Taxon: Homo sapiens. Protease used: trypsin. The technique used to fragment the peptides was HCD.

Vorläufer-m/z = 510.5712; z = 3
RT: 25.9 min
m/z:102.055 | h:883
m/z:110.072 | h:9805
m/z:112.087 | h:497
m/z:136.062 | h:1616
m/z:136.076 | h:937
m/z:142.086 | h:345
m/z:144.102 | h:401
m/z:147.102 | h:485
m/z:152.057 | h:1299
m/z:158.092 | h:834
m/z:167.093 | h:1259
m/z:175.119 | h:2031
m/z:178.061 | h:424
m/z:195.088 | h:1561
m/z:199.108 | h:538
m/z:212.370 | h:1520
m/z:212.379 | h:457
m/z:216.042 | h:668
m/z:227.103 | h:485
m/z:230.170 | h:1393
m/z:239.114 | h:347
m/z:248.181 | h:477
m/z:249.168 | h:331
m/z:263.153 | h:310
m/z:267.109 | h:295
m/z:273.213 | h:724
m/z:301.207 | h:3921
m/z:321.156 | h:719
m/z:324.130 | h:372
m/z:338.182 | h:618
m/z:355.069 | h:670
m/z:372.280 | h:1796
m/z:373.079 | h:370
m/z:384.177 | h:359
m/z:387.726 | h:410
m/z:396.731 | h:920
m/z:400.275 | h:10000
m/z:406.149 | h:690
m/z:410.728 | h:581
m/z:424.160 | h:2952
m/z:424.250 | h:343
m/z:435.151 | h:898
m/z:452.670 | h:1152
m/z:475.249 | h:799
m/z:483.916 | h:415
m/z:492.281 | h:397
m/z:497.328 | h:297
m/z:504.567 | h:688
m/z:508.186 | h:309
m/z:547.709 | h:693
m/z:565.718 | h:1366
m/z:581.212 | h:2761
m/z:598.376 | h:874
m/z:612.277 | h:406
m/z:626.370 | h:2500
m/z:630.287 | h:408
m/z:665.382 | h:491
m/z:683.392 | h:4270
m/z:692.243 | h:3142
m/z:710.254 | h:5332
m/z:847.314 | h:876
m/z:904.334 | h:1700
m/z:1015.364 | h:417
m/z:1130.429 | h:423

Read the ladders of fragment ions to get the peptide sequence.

Neutral mass 1528.692 Da (precursor m/z 510.5712, 3+).

The y series goes from the C-terminus, and its starting value is water plus a proton (19.018):
y1 175.119: +156.101 = R
y2 338.182: +163.063 = Y
y3 581.212: +243.030 = Y(+79.97)
y4 710.254: +129.042 = E
y5 847.314: +137.060 = H
y6 904.334: +57.020 = G
y8 1130.429: +226.095 = tentatively E + P, order unknown
From the final y ion to the whole peptide (MH+): 399.27 = tentatively A + V, or G + L/I, after taking off the terminal +229.16, order unknown

b series, N-terminal end first, starting from the mass of a proton (1.007):
b1 301.207: +300.200 = A with the terminal +229.16
b2 400.275: +99.068 = V
b3 497.328: +97.053 = P
b4 626.370: +129.042 = E
b5 683.392: +57.022 = G

[+229.1629]-AVPEGHEY[+79.9663]YR matches; calculated mass 1528.691 Da.

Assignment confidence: 98%
Assignments: 175.119: y1, 338.182: y2, 581.212: y3, 710.254: y4, 847.314: y5, 424.160: y5++, 904.334: y6, 452.670: y6++, 1130.429: y8, 565.718: y8++, 301.207: b1, 400.275: b2, 497.328: b3, 626.370: b4, 683.392: b5, 410.728: b6++, 475.249: b7++, 158.092: y1-NH3, 321.156: y2-NH3, 692.243: y4-H2O, 1015.364: y7-H2O, 508.186: y7-H2O++, 665.382: b5-H2O, 273.213: a1, 372.280: a2, 598.376: a4, 504.567: parent-H2O+++, 167.093: int. GH-CO, 195.088: int. GH, 199.108: int. PE-CO, 227.103: int. PE, 239.114: int. HE-CO, 267.109: int. HE, 324.130: int. EGH, 355.069: int. EY[+79.9663]-H2O, 373.079: int. EY[+79.9663], 102.055: imm E, 110.072: imm H, 112.087: imm R-NH3, 136.076: imm Y, 216.042: imm Y(ph), 230.170: intact tag